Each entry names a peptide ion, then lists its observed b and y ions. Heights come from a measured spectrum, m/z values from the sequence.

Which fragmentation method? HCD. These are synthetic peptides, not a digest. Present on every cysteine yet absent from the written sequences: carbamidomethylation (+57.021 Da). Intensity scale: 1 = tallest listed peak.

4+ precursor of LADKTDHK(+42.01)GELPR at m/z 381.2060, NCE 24
136.589:0.03 "y2++"
175.119:0.06 "y1+"
185.128:0.05 "b2+"
272.172:0.38 "y2+"
300.155:0.01 "b3+"
371.216:0.08 "y6++"
379.856:0.04 "b10+++"
385.256:0.08 "y3+"
408.223:0.11 "y10+++"
439.746:0.06 "y7++"
446.565:0.22 "y11+++"
470.244:1.00 "y12+++"
476.248:0.02 "b8++"
497.259:0.04 "y8++"
504.759:0.05 "b9++"
514.298:0.05 "y4+"
547.783:0.17 "y9++"
569.280:0.27 "b10++"
571.320:0.24 "y5+"
611.831:0.11 "y10++"
669.344:0.07 "y11++"
741.425:0.07 "y6+"

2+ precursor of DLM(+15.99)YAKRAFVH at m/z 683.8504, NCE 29
156.077:1.00 "y1+"
229.118:0.07 "b2+"
255.145:0.10 "y2+"
376.154:0.06 "b3+"
402.214:0.03 "y3+"
496.277:0.04 "y8++"
569.795:0.10 "y9++"
626.337:0.08 "y10++"
629.352:0.04 "y5+"
757.447:0.06 "y6+"
828.484:0.08 "y7+"
991.547:0.07 "y8+"
1112.556:0.05 "b9+"
1211.624:0.20 "b10+"

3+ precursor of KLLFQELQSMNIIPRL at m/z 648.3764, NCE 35
132.102:0.11 "y1+"
242.186:0.06 "b2+"
288.203:0.07 "y2+"
315.702:0.04 "b5++"
355.270:0.14 "b3+"
380.224:0.06 "b6++"
385.256:0.99 "y3+"
436.766:0.04 "b7++"
498.340:0.93 "y4+"
500.795:0.05 "b8++"
502.339:0.11 "b4+"
544.311:0.08 "b9++"
611.424:0.49 "y5+"
630.397:0.14 "b5+"
666.853:0.04 "b11++"
723.395:0.07 "b12++"
725.467:1.00 "y6+"
759.440:0.47 "b6+"
856.507:0.27 "y7+"
872.524:0.29 "b7+"
943.539:0.48 "y8+"
1000.583:0.14 "b8+"
1071.598:0.13 "y9+"
1087.615:0.17 "b9+"
1332.698:0.07 "b11+"

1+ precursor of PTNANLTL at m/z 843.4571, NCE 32
199.108:0.22 "b2+"
233.150:0.07 "y2+"
313.151:0.74 "b3+"
384.188:0.79 "b4+"
498.231:1.00 "b5+"
611.315:0.69 "b6+"
712.362:0.16 "b7+"

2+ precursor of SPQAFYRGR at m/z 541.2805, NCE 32
175.119:0.16 "y1+"
185.092:0.27 "b2+"
232.140:0.17 "y2+"
313.151:0.14 "b3+"
349.690:0.04 "y5++"
384.188:0.23 "b4+"
385.209:0.09 "y6++"
388.242:0.04 "y3+"
449.238:0.27 "y7++"
454.225:0.03 "b8++"
497.764:1.00 "y8++"
531.256:0.07 "b5+"
551.305:0.12 "y4+"
694.320:0.01 "b6+"
698.373:0.18 "y5+"
769.410:0.26 "y6+"
850.421:0.06 "b7+"
897.469:0.15 "y7+"
907.442:0.08 "b8+"

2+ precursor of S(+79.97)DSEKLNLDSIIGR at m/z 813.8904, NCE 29
175.119:0.09 "y1+"
232.140:0.24 "y2+"
345.224:0.15 "y3+"
458.309:0.05 "y4+"
484.210:0.03 "b8++"
545.341:0.51 "y5+"
564.840:0.48 "y10++"
627.202:0.04 "b5+"
629.362:0.17 "y11++"
660.367:0.33 "y6+"
672.878:0.69 "y12++"
730.391:0.27 "y13++"
740.286:0.10 "b6+"
773.452:0.35 "y7+"
854.329:0.04 "b7+"
887.495:1.00 "y8+"
1000.579:0.84 "y9+"
1082.440:0.06 "b9+"
1128.674:0.19 "y10+"
1257.716:0.04 "y11+"